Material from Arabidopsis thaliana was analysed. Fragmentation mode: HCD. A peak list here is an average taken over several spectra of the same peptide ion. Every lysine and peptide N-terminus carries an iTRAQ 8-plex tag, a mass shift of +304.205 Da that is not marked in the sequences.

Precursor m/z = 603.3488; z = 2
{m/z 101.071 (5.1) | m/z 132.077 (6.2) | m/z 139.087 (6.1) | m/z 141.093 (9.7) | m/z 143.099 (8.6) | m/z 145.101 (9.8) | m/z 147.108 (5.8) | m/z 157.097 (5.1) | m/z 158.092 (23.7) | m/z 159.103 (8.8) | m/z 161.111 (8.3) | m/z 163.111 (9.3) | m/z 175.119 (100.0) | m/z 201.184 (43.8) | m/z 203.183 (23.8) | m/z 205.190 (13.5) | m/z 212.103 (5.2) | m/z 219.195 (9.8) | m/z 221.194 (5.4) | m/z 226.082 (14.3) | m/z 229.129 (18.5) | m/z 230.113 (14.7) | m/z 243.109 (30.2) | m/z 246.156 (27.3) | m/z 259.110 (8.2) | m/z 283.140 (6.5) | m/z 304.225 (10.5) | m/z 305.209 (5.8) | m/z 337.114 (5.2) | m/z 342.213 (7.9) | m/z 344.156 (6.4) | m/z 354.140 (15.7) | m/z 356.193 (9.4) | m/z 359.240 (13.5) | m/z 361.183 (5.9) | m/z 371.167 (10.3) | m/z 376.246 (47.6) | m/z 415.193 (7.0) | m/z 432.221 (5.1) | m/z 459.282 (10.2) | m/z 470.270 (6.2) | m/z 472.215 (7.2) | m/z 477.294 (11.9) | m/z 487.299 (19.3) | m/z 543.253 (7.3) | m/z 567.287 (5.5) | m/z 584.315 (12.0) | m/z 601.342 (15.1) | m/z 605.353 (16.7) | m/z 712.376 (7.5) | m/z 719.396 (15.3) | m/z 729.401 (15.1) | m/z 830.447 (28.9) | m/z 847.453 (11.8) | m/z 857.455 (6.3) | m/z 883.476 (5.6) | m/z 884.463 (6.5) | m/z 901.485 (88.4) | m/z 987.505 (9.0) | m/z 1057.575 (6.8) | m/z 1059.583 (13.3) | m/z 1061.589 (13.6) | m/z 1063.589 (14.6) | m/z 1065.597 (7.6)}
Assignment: ATQNQLAR
Certainty: confident
Modifications: only the fixed ones
Backbone bonds with an ion: 7 of 7
Source protein: ATP synthase subunit alpha, chloroplastic (atpA, P56757)
Stretches of unproven order: none
Fragment assignments: 175.12 is y1, 376.25 is b1, 243.11 is internal QN, 830.45 is y7, 246.16 is y2, 158.09 is y1-NH3, 487.30 is y4, 229.13 is y2-NH3, 605.35 is b3, 719.40 is b4, 729.40 is y6, 601.34 is y5, 230.11 is internal TQ, 359.24 is y3, 584.32 is y5-NH3, 477.29 is b2, 847.45 is b5, 371.17 is internal QNQ, 459.28 is b2-H2O, 356.19 is internal NQL, 342.21 is y3-NH3, 712.38 is y6-NH3, 472.22 is internal TQNQ, 344.16 is internal TQN, 470.27 is y4-NH3, 305.21 is tag ion, 212.10 is internal TQ-H2O, 101.07 is imm(Q)